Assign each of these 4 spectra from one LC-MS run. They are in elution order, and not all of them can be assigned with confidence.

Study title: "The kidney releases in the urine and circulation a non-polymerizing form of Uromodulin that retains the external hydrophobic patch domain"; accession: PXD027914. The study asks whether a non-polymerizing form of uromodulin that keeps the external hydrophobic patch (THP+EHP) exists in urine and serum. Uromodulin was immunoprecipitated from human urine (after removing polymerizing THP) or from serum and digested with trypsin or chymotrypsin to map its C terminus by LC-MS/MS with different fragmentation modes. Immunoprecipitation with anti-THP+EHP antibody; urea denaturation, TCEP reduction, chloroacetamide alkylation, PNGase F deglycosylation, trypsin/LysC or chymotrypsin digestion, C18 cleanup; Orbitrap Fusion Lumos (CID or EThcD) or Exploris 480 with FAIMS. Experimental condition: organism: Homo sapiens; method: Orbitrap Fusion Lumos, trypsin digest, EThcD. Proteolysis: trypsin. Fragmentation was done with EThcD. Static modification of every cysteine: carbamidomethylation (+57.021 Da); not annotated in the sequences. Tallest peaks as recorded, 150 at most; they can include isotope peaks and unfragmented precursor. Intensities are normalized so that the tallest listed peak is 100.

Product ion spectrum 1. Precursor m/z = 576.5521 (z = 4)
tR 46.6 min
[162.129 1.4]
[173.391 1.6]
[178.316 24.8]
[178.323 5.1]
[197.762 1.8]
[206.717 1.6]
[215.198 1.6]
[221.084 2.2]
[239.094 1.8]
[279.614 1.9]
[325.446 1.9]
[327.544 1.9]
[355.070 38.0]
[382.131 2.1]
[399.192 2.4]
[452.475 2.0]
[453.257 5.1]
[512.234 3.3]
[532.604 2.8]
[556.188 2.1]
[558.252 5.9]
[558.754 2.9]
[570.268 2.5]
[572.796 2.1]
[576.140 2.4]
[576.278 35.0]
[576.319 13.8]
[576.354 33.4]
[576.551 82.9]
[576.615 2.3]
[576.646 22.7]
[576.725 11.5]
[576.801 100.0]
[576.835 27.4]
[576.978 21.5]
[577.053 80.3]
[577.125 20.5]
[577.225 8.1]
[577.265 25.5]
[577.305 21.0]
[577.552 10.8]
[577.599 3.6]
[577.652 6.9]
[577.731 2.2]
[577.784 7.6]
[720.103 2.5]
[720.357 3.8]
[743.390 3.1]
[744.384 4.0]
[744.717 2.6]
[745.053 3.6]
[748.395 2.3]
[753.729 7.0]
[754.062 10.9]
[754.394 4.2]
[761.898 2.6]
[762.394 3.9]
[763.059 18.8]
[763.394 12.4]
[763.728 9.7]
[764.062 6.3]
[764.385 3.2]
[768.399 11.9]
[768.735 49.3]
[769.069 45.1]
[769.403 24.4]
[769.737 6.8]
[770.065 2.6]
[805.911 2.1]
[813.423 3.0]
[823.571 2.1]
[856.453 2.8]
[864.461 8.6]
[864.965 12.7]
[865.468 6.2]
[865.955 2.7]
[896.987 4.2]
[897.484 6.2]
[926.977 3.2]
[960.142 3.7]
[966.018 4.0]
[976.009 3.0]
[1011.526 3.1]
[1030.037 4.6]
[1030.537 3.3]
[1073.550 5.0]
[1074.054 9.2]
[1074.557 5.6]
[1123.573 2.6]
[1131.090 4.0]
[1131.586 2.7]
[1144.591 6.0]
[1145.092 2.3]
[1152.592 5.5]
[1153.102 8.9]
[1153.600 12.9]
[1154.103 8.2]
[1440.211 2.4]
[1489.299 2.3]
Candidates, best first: {"HQAVLESGGLQVIASERHESR": 0.90}
Elemental formula: C96H159N33O33
Intensity explained: 15%
Order not shown by the fragments: H1-Q2, L5-E6, S7-S15, E16-R17, H18-E19
Interpreted peaks: 399.192 = z6++ | 453.257 = c4 | 512.234 = z4 | 576.551 = prec++++ | 768.399 = prec+++ | 813.423 = y15++ | 896.987 = c17++ | 897.484 = c17++ iso1 | 976.009 = z18++ | 1011.526 = z19++ | 1030.037 = c19++ | 1030.537 = c19++ iso1 | 1073.550 = c20++ | 1074.054 = c20++ iso1 | 1074.557 = c20++ iso2

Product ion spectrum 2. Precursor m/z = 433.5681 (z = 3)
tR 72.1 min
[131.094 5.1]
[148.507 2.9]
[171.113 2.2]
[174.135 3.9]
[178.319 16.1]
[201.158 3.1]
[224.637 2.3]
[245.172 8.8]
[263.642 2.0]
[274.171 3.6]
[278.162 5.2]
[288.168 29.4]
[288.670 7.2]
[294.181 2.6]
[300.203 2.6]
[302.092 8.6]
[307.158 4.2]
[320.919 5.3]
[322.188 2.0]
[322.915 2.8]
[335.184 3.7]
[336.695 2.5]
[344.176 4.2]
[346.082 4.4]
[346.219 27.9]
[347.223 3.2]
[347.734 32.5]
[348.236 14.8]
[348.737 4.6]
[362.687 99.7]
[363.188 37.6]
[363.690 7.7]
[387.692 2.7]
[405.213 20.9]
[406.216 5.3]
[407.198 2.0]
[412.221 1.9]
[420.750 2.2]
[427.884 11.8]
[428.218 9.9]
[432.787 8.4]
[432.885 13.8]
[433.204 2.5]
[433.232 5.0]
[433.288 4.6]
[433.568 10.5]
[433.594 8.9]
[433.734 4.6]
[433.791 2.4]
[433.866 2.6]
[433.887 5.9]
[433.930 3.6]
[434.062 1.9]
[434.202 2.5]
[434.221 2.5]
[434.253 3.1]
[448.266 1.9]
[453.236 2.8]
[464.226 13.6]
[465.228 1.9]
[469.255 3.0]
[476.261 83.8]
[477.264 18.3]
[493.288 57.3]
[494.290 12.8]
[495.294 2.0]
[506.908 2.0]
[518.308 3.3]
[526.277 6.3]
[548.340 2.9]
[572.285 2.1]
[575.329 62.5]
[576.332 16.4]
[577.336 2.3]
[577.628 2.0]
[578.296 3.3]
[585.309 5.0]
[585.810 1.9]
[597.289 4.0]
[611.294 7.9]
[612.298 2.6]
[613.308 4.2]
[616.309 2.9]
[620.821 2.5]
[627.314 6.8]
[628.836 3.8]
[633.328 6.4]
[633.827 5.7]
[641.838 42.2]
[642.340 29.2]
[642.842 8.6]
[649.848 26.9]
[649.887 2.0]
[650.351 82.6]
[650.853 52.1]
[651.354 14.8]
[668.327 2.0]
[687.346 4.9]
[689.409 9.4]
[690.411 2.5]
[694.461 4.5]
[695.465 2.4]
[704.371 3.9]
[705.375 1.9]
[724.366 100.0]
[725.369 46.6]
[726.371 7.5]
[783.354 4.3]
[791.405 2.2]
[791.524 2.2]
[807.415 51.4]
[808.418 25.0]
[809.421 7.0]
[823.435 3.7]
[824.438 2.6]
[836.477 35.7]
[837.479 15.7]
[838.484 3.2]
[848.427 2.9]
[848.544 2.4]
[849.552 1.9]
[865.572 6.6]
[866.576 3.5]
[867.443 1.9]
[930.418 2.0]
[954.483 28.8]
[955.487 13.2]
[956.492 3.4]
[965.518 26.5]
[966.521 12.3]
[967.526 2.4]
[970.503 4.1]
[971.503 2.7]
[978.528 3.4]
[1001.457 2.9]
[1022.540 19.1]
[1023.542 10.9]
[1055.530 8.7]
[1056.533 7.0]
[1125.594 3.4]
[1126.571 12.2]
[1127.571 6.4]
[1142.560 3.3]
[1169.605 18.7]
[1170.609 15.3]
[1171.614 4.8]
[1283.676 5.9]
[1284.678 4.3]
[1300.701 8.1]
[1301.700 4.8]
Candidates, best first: {"RATFVPFEGFK": 0.99}
Elemental formula: C63H91N15O15
Intensity explained: 64%
Order not shown by the fragments: none
Interpreted peaks: 131.094 = z1 | 174.135 = c1 | 245.172 = c2 | 278.162 = z2 | 288.168 = b5++ | 288.670 = b5++ iso1 | 294.181 = y2 | 335.184 = z3 | 336.695 = b6++ | 346.219 = c3 | 347.223 = c3 iso1 | 362.687 = y6++ | 363.188 = y6++ iso1 | 363.690 = y6++ iso2 | 412.221 = y7++ | 433.568 = prec+++ | 448.266 = a4 | 464.226 = z4 | 465.228 = z4 iso1 | 476.261 = b4 | 477.264 = b4 iso1 | 493.288 = c4 | 494.290 = c4 iso1 | 495.294 = c4 iso2 | 575.329 = b5 | 576.332 = b5 iso1 | 577.336 = b5 iso2 | 585.309 = c10++ | 585.810 = c10++ iso1 | 611.294 = z5 | 612.298 = z5+H | 627.314 = y5 | 649.848 = prec++ | 689.409 = c6 | 690.411 = c6 iso1 | 724.366 = y6 | 725.369 = y6 iso1 | 726.371 = y6 iso2 | 807.415 = z7 | 808.418 = z7+H | 809.421 = z7+H iso1 | 823.435 = y7 | 824.438 = y7 iso1 | 836.477 = c7 | 837.479 = c7 iso1 | 838.484 = c7 iso2 | 954.483 = z8 | 955.487 = z8+H | 956.492 = z8+H iso1 | 965.518 = c8 | 966.521 = c8 iso1 | 967.526 = c8 iso2 | 970.503 = y8 | 971.503 = y8 iso1 | 1022.540 = c9 | 1023.542 = c9 iso1 | 1055.530 = z9 | 1056.533 = z9+H | 1126.571 = z10 | 1127.571 = z10+H | 1169.605 = c10 | 1170.609 = c10 iso1 | 1171.614 = c10 iso2

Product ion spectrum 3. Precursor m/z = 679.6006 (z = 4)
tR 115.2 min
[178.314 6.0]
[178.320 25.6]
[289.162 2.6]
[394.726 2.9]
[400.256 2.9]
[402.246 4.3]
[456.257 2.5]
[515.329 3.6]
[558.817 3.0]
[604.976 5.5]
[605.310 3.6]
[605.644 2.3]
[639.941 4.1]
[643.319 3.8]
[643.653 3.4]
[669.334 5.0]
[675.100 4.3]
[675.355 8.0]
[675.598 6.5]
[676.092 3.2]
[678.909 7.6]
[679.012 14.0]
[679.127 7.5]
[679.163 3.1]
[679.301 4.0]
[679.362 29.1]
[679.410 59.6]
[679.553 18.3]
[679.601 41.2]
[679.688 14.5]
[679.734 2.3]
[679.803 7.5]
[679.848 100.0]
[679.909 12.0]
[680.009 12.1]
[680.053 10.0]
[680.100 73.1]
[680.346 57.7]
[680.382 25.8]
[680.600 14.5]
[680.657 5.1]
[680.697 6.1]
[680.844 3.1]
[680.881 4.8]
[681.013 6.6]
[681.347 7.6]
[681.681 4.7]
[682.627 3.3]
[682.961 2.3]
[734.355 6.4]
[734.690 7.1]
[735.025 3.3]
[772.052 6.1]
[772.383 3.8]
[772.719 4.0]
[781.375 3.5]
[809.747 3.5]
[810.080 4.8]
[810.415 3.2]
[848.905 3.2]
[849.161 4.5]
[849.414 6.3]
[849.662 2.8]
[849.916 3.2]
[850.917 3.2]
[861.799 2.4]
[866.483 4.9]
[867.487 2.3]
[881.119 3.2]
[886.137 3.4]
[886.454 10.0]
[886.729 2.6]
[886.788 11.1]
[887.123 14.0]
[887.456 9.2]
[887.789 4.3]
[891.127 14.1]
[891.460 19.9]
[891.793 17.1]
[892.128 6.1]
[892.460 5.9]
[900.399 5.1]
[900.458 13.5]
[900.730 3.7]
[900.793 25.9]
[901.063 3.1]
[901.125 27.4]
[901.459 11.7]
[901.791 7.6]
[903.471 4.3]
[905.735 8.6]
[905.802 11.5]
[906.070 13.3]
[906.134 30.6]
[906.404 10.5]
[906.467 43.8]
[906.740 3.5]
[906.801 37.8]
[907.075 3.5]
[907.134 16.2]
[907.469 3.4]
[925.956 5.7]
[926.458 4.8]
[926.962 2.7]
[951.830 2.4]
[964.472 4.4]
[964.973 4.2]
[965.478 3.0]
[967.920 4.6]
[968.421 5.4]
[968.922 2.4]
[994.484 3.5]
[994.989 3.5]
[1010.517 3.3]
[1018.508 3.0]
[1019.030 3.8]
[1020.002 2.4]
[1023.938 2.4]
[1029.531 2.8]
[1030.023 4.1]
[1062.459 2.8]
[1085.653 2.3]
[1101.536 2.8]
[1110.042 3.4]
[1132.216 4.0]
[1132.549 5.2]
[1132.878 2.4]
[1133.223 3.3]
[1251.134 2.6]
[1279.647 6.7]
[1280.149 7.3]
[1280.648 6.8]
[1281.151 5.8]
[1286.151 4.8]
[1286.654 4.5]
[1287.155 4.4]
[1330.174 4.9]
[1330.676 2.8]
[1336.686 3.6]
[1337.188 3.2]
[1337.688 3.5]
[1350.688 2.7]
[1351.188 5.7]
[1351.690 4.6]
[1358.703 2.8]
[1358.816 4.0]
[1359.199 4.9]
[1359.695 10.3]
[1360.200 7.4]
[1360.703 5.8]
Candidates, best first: {"QAVISAAAHHLQGWNELDLCLVNR": 0.90}
Elemental formula: C118H187N37O35S
Intensity explained: 20%
Order not shown by the fragments: A2-A8, H10-L11, Q12-V22
Interpreted peaks: 289.162 = y2 | 558.817 = c11++ | 675.100 = prec-H2O++++ | 675.355 = prec-H2O++++ iso1 | 679.601 = prec++++ | 809.747 = b22+++ | 810.080 = b22+++ iso1 | 810.415 = b22+++ iso2 | 848.905 = b16-NH3++ | 866.483 = c9 | 867.487 = c9 iso1 | 905.802 = prec+++ | 906.134 = prec+++ iso1 | 906.467 = prec+++ iso2 | 906.801 = prec+++ iso3 | 925.956 = z15++ | 926.458 = z15++ iso1 | 926.962 = z15++ iso2 | 994.484 = z16++ | 994.989 = z16++ iso1 | 1279.647 = c23++ | 1280.149 = c23++ iso1 | 1280.648 = c23++ iso2 | 1281.151 = c23++ iso3 | 1286.151 = z23++ | 1286.654 = z23++ iso1 | 1287.155 = z23++ iso2

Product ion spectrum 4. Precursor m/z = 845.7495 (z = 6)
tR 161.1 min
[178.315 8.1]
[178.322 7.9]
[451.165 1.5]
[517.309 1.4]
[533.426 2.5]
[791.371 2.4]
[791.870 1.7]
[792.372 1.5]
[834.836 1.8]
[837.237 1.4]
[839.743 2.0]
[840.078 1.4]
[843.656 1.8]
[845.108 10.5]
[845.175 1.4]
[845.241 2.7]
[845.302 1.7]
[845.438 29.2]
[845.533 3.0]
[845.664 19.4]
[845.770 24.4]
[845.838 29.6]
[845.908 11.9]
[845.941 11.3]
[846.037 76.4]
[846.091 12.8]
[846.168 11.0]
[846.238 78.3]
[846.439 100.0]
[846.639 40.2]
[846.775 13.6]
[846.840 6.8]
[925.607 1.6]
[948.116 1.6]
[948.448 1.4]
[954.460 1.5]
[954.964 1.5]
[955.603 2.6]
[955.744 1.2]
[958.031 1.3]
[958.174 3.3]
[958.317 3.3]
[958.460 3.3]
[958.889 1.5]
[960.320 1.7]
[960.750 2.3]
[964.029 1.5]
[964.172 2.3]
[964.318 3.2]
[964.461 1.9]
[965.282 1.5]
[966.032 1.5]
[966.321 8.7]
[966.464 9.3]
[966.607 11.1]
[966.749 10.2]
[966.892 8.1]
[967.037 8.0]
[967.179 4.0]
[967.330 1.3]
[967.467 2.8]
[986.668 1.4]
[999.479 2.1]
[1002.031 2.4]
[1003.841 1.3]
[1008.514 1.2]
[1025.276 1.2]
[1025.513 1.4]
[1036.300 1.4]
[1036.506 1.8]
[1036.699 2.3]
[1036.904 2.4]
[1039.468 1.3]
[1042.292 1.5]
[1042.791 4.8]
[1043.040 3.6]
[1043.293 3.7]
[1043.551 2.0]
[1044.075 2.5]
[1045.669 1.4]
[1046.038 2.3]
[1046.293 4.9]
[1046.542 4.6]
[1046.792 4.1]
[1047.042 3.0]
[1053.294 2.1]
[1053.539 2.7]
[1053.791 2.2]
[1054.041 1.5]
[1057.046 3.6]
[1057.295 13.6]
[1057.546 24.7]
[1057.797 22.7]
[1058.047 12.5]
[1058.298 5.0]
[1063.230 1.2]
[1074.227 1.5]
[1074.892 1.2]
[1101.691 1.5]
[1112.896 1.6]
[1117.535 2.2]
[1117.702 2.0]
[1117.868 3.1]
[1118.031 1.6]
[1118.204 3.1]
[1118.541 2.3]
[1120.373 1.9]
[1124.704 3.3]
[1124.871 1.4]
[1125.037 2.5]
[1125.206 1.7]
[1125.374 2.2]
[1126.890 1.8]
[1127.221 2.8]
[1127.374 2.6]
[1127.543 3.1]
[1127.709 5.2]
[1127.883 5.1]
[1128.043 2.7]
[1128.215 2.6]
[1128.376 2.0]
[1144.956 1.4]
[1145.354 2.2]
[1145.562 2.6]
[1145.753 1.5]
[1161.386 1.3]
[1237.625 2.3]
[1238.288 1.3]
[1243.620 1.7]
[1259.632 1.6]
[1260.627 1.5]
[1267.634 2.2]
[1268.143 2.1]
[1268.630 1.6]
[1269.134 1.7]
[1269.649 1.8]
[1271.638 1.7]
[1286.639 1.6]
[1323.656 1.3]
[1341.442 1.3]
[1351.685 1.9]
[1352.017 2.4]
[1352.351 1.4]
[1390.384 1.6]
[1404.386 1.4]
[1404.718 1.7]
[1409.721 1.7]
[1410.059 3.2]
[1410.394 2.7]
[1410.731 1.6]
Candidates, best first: unidentified